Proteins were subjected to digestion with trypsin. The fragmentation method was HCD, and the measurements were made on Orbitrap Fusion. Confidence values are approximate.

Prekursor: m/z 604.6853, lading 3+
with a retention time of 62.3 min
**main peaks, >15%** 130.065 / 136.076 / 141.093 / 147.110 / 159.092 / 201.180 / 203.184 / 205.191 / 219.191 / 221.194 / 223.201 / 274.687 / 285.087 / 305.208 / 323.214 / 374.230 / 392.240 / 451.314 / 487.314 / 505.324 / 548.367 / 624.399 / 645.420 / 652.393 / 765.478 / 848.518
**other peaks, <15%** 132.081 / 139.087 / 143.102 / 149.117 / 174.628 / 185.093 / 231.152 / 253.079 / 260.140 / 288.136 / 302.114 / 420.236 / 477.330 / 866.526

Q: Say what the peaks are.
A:
- 451.314: y1 +K[+304.2054]
- 548.367: y2 +P
- 274.687: y2²⁺
- 645.420: y3 +P
- 323.214: y3²⁺
- 392.240: b1 +[+304.2054]-S
- 505.324: b2 +I
- 652.393: b3 +F
- 765.478: b4 +L
- 866.526: b5 +T
- 487.314: b2-H2O
- 848.518: b5-H2O
- 477.330: a2
- 624.399: a3
- 302.114: int(WD)
- 159.092: immonium W

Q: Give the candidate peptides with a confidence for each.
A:
1. [+304.2054]-SIFLTWDPPK[+304.2054] - confident, 99%

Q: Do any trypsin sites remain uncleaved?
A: Count: 0.

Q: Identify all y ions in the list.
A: y1, y2 and y3.

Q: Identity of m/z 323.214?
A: The signal at m/z 323.214 corresponds to y3²⁺, namely the last 3 residues (PPK), charge 2+.